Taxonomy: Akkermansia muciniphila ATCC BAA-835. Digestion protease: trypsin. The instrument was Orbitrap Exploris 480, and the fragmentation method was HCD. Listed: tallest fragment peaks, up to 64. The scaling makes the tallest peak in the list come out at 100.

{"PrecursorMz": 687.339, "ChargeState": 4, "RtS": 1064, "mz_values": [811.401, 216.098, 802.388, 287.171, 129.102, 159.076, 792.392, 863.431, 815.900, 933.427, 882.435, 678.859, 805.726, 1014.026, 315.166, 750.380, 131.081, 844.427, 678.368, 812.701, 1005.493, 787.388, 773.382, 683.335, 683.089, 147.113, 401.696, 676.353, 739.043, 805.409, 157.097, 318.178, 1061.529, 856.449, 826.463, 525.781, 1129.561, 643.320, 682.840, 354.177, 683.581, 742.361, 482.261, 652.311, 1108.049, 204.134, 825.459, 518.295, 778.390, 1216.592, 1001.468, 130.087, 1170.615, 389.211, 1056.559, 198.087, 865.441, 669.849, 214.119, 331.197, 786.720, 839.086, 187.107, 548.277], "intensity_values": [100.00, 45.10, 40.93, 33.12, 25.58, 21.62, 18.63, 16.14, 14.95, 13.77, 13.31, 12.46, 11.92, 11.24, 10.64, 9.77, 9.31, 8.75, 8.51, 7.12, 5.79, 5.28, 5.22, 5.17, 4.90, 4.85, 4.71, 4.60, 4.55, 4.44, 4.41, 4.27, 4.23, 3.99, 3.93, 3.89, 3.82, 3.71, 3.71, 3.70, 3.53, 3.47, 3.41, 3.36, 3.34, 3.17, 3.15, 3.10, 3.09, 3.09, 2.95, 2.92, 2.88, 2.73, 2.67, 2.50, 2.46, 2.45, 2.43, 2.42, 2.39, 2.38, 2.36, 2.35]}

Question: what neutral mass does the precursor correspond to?
Taking the proton mass 1.00728 off the m/z and then multiplying by 4 gives 2745.327 Da.

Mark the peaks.
y1-H2O at 129.102, y1-NH3 at 130.087, a2 at 131.081, y1 at 147.113, int(GV) at 157.097, b2 at 159.076, b3-H2O at 198.087, int(GGV) at 214.119, b3 at 216.098, a4 at 287.171, b4 at 315.166, b5-H2O at 354.177, y4 at 389.211, y8(2+) at 401.696, y12(2+) at 652.311, y18(3+) at 676.353, prec-H2O(4+) at 682.840, prec-NH3(4+) at 683.089, prec-NH3(4+) M+1 at 683.335, prec-NH3(4+) M+2 at 683.581, y20(3+) at 739.043, y21(3+) at 773.382, b23(3+) at 786.720, y22(3+) at 792.392, y8 at 802.388, b24(3+) at 805.726, y23(3+) at 811.401, y24(3+) at 844.427, y25(3+) at 863.431, y26(3+) at 882.435, y9 at 933.427, y18-NH3(2+) at 1005.493, y18(2+) at 1014.026, y10 at 1061.529, y20(2+) at 1108.049, b13 at 1129.561, y23(2+) at 1216.592

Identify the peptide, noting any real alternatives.
TGGVGGCSTPGRVWKNQKMPGQMGNAK
Certainty: 99%

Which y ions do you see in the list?
y1, y4, y8, y9, y10, y12, y18, y20, y21, y22, y23, y24, y25 and y26.

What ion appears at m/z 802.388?
m/z 802.388 corresponds to y8, i.e. the last 8 residues (PGQMGNAK), charge 1+.

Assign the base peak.
m/z 811.401 is y23(3+): the last 23 residues (GGCSTPGRVWKNQKMPGQMGNAK), charge 3+.